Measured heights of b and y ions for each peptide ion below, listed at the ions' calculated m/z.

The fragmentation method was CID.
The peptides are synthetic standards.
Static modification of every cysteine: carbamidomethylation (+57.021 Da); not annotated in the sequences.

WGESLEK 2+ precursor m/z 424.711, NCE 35
[
m/z:662.336; height:100; id:y6
m/z:605.314; height:50; id:y5
m/z:476.271; height:33; id:y4
m/z:147.113; height:33; id:y1
]

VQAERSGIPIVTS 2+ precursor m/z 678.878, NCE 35
[
m/z:1150.658; height:12; id:b11
m/z:1129.621; height:4; id:y11
m/z:1051.589; height:13; id:b10
m/z:841.453; height:100; id:b8
m/z:629.387; height:1; id:y6
m/z:626.356; height:35; id:b12²⁺
m/z:584.315; height:2; id:b5
m/z:575.833; height:41; id:b11²⁺
m/z:526.298; height:10; id:b10²⁺
m/z:516.303; height:74; id:y5
m/z:469.756; height:1; id:b9²⁺
m/z:306.166; height:3; id:y3
m/z:228.134; height:1; id:b2
m/z:207.098; height:1; id:y2
]

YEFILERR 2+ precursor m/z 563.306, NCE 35
[
m/z:951.493; height:13; id:b7
m/z:833.499; height:3; id:y6
m/z:795.392; height:8; id:b6
m/z:686.431; height:3; id:y5
m/z:666.350; height:4; id:b5
m/z:573.347; height:5; id:y4
m/z:553.266; height:11; id:b4
m/z:481.775; height:6; id:y7²⁺
m/z:460.263; height:7; id:y3
m/z:440.182; height:22; id:b3
m/z:417.253; height:100; id:y6²⁺
m/z:343.719; height:4; id:y5²⁺
m/z:331.220; height:41; id:y2
m/z:293.113; height:26; id:b2
m/z:287.177; height:2; id:y4²⁺
m/z:175.119; height:15; id:y1
]

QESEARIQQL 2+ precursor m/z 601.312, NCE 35
[
m/z:944.516; height:56; id:y8
m/z:942.464; height:57; id:b8
m/z:857.484; height:14; id:y7
m/z:814.405; height:29; id:b7
m/z:728.441; height:34; id:y6
m/z:701.321; height:15; id:b6
m/z:657.404; height:38; id:y5
m/z:545.220; height:15; id:b5
m/z:537.283; height:5; id:y9²⁺
m/z:535.765; height:100; id:b9²⁺
m/z:501.303; height:27; id:y4
m/z:474.183; height:8; id:b4
m/z:472.762; height:11; id:y8²⁺
m/z:471.736; height:18; id:b8²⁺
m/z:429.246; height:5; id:y7²⁺
m/z:407.706; height:10; id:b7²⁺
m/z:388.219; height:23; id:y3
m/z:345.140; height:3; id:b3
m/z:329.206; height:3; id:y5²⁺
m/z:260.160; height:44; id:y2
m/z:258.108; height:22; id:b2
]

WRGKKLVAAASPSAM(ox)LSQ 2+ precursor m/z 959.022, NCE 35
[
m/z:1423.817; height:12; id:b14
m/z:1389.741; height:6; id:y14
m/z:1168.695; height:50; id:b11
m/z:1148.562; height:12; id:y12
m/z:1081.663; height:69; id:b10
m/z:1049.493; height:19; id:y11
m/z:1010.626; height:38; id:b9
m/z:939.589; height:38; id:b8
m/z:907.419; height:12; id:y9
m/z:885.988; height:100; id:b17²⁺
m/z:868.552; height:88; id:b7
m/z:842.472; height:56; id:b16²⁺
m/z:836.382; height:50; id:y8
m/z:785.930; height:31; id:b15²⁺
m/z:769.483; height:25; id:b6
m/z:749.350; height:62; id:y7
m/z:712.412; height:12; id:b14²⁺
m/z:656.399; height:19; id:b5
m/z:584.851; height:6; id:b11²⁺
m/z:528.304; height:12; id:b4
]

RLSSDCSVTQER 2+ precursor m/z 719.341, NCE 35
[
m/z:1281.574; height:12; id:y11
m/z:1263.563; height:20; id:b11
m/z:1168.490; height:9; id:y10
m/z:1134.521; height:5; id:b10
m/z:1081.458; height:3; id:y9
m/z:1006.462; height:8; id:b9
m/z:994.426; height:3; id:y8
m/z:905.415; height:16; id:b8
m/z:879.399; height:100; id:y7
m/z:806.346; height:3; id:b7
m/z:641.291; height:5; id:y11²⁺
m/z:632.336; height:6; id:y5
m/z:584.749; height:5; id:y10²⁺
m/z:567.764; height:2; id:b10²⁺
m/z:559.283; height:91; id:b5
m/z:541.233; height:3; id:y9²⁺
m/z:533.268; height:8; id:y4
m/z:503.735; height:3; id:b9²⁺
m/z:432.220; height:3; id:y3
m/z:357.224; height:3; id:b3
]

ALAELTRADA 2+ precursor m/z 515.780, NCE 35
[
m/z:941.505; height:3; id:b9
m/z:846.432; height:35; id:y8
m/z:826.478; height:22; id:b8
m/z:775.394; height:18; id:y7
m/z:755.441; height:22; id:b7
m/z:646.352; height:25; id:y6
m/z:599.340; height:11; id:b6
m/z:533.268; height:31; id:y5
m/z:498.292; height:29; id:b5
m/z:480.261; height:7; id:y9²⁺
m/z:471.256; height:100; id:b9²⁺
m/z:432.220; height:15; id:y4
m/z:423.719; height:15; id:y8²⁺
m/z:413.743; height:4; id:b8²⁺
m/z:388.201; height:1; id:y7²⁺
m/z:385.208; height:13; id:b4
m/z:378.224; height:7; id:b7²⁺
m/z:276.119; height:7; id:y3
m/z:256.166; height:7; id:b3
m/z:205.082; height:7; id:y2
m/z:185.128; height:10; id:b2
]